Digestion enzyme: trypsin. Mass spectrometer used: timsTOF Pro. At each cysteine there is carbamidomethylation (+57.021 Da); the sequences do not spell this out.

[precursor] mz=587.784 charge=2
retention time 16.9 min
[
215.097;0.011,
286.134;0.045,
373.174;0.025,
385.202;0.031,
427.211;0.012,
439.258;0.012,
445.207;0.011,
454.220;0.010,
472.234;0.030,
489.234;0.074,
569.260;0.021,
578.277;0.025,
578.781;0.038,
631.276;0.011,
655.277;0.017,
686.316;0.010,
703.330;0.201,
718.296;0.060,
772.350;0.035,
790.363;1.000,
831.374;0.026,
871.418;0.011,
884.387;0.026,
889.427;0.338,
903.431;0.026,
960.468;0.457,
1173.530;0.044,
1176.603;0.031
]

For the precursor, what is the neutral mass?
Computed: 1173.553 Da. Method: (m/z − 1.00728) × 2.

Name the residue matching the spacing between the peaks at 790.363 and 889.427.
The gap is 99.064, which matches valine (V), residue mass 99.068.

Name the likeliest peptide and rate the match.
DVAVSDVANER (99%)

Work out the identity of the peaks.
215.097 [b2]; 286.134 [b3]; 385.202 [b4]; 454.220 [b5-H2O]; 472.234 [b5]; 489.234 [y4]; 569.260 [b6-H2O]; 578.781 [p-H2O 2+]; 686.316 [y6-NH3]; 703.330 [y6]; 772.350 [y7-H2O]; 790.363 [y7]; 871.418 [b9]; 889.427 [y8]; 960.468 [y9]

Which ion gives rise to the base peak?
m/z 790.363 is identified as y7, representing the last 7 residues (SDVANER), charge 1+.

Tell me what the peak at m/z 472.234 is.
The m/z 472.234 peak is b5, meaning the first 5 residues (DVAVS), charge 1+.

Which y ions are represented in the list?
y4, y6, y7, y8 and y9.

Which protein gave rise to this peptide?
Cell polarity protein (PDIGIT_LOCUS10827, A0A9W4XN58), residues 999 to 1009.